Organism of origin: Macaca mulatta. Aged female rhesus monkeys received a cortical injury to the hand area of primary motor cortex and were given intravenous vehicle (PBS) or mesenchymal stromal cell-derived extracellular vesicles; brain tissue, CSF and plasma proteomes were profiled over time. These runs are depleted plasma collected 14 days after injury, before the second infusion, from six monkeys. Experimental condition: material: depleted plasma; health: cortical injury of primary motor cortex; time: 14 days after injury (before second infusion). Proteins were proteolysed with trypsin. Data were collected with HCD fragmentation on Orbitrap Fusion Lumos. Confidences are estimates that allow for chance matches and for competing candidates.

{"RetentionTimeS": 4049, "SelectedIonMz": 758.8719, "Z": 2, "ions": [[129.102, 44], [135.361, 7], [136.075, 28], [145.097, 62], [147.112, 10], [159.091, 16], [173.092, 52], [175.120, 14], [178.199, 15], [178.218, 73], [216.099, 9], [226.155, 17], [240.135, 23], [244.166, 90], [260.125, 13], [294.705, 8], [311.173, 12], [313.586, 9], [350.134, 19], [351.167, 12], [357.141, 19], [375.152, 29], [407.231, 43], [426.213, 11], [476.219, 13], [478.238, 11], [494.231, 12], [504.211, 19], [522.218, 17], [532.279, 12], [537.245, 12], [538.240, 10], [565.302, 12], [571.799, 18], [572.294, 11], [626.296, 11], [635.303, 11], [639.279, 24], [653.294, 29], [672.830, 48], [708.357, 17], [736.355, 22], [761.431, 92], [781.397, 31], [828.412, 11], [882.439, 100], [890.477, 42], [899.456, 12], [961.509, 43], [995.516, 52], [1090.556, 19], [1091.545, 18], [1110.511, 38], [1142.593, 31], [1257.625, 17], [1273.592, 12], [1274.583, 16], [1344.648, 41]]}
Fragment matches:
ion	m/z
y1 +K	147.112
y2 +P	244.166
y3 +Y	407.231
y5 +MD	653.294
y6 +K	781.397
y7 +T	882.439
y8 +I	995.516
y9 +F	1142.593
y9++	571.799
y10 +D	1257.625
y11 +S	1344.648
y11++	672.830
y12++ +A	708.357
b2 +TA	173.092
b3 +S	260.125
b4 +D	375.152
b5 +F	522.218
b6 +I	635.303
b7 +T	736.355
b10 +KMD	1110.511
b11 +Y	1273.592
y1-H2O	129.102
y2-H2O	226.155
b4-H2O	357.141
b5-H2O	504.211
a2	145.097
internal SDF	350.134
internal TKMD	476.219
imm. Y	136.075
Peptide call: TASDFITKMDYPK, 99%
Molecular formula: C68H105N15O22S | Calculated mass: 1515.7279 Da | Matched intensity: 62% | Backbone bonds with an ion: 11 of 12 | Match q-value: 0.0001